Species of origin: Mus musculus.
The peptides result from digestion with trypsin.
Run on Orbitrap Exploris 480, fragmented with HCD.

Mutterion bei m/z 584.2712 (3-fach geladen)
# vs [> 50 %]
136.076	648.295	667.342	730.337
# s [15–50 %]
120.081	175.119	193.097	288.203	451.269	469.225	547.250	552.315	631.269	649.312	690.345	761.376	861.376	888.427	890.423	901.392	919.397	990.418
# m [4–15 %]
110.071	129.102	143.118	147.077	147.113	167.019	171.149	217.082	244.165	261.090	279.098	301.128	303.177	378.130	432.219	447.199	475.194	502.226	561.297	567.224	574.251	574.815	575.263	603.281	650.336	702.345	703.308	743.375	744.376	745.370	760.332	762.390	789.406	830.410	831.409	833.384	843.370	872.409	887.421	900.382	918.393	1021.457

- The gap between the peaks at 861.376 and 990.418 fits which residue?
  The gap comes to 129.042. The residue that fits is glutamate (E), residue mass 129.043.

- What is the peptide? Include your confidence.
  DRTEEVMELTDEQR [0.99]

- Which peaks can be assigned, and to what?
  175.12 -> y1, 303.18 -> y2, 432.22 -> y3, 502.23 -> b4, 547.25 -> y4, 631.27 -> b5, 648.30 -> y5, 702.35 -> a6, 730.34 -> b6, 743.38 -> y6-H2O, 761.38 -> y6, 833.38 -> a7, 843.37 -> b7-H2O, 861.38 -> b7, 872.41 -> y7-H2O, 890.42 -> y7, 990.42 -> b8, 1021.46 -> y8
Likely also present: SSYHVEGTGYDTYLR (3+), giving 288.20 -> y2, 451.27 -> y3, 475.19 -> b4, 552.32 -> y4, 667.34 -> y5, 703.31 -> b6, 830.41 -> y6, 887.42 -> y7, 918.39 -> b9